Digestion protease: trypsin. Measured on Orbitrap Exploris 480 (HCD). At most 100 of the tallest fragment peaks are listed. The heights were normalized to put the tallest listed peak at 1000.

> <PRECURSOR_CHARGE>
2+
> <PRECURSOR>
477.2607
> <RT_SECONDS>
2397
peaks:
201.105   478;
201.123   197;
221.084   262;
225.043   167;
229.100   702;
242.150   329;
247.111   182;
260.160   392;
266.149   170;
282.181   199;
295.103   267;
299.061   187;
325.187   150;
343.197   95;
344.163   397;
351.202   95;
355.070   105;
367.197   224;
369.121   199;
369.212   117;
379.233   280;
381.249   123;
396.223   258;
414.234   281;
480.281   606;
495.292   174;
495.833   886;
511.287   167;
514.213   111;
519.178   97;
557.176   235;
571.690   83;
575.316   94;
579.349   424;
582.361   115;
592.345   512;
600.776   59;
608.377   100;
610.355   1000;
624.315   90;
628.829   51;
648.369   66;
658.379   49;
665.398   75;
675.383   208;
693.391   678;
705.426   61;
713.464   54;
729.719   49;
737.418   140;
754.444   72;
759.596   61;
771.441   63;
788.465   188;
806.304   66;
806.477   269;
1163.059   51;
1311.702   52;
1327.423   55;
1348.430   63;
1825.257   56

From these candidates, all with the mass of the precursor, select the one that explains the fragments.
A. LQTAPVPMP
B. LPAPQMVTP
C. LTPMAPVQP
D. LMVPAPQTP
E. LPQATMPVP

Answer: A

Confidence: high, 99%
Matched peaks:
- 610.355: b6
- 229.100: y2-H2O
- 592.345: b6-H2O
- 344.163: y3
- 242.150: b2
- 414.234: b4
- 396.223: b4-H2O
- 247.111: y2
- 511.287: b5
- 325.187: b3-H2O
- 369.212: internal TAPV
- 582.361: a6
- 343.197: b3